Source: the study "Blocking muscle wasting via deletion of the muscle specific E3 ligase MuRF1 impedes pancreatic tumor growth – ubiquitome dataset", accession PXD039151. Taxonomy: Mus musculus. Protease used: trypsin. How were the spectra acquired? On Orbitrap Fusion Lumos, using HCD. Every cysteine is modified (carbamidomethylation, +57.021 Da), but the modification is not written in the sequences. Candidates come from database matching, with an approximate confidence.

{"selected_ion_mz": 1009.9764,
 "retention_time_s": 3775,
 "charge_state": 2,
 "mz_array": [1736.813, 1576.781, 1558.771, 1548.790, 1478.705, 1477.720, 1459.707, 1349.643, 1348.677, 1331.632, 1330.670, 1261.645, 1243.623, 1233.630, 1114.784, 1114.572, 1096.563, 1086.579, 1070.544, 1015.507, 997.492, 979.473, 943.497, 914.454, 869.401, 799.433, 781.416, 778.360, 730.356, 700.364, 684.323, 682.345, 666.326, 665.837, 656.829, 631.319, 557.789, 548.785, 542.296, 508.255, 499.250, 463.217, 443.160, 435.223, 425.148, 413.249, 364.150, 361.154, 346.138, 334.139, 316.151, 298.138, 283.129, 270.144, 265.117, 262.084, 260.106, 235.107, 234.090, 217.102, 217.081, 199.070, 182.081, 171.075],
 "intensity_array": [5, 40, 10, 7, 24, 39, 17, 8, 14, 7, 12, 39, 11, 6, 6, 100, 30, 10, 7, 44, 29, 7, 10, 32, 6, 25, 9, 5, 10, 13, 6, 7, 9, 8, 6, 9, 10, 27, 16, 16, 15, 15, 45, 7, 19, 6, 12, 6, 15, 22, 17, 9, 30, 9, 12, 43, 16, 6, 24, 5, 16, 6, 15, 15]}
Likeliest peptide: KVNAEGTVDTVFSEVCTY
Est. probability: 0.99
Modifications: only the fixed ones; Molecular formula: C87H135N21O32S; Mass error: +3.9 ppm; Intensity explained: 87%; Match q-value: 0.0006; Organism: Mus musculus; Precursor neutral mass: 2017.938 Da; Peptide ends: one end was not made by the enzyme
Assigned peaks:
- 182.081: y1+
- 199.070: internal DT-H2O
- 217.081: internal DT
- 234.090: internal CT-CO
- 235.107: internal FS
- 260.106: internal VC
- 262.084: internal CT
- 265.117: y2-H2O+
- 283.129: y2+
- 298.138: internal TVD-H2O
- 316.151: internal TVD
- 346.138: internal FSE-H2O
- 361.154: internal VCT
- 364.150: internal FSE
- 413.249: b4+
- 425.148: y3-H2O+
- 435.223: internal TVFS
- 443.160: y3+
- 463.217: internal DTVF
- 499.250: b10-H2O++
- 508.255: b10++
- 542.296: b5+
- 548.785: b11-H2O++
- 557.789: b11++
- 631.319: b12++
- 665.837: b13-H2O++
- 666.326: b13-NH3++
- 682.345: b7-H2O+
- 700.364: b7+
- 730.356: b14-H2O++
- 781.416: b8-H2O+
- 799.433: b8+
- 914.454: b9+
- 997.492: b10-H2O+
- 1015.507: b10+
- 1086.579: a11+
- 1096.563: b11-H2O+
- 1114.572: b11+
- 1243.623: b12-H2O+
- 1261.645: b12+
- 1330.670: b13-H2O+
- 1331.632: b13-NH3+
- 1348.677: b13+
- 1459.707: b14-H2O+
- 1477.720: b14+
- 1548.790: a15+
- 1558.771: b15-H2O+
- 1576.781: b15+
- 1736.813: b16+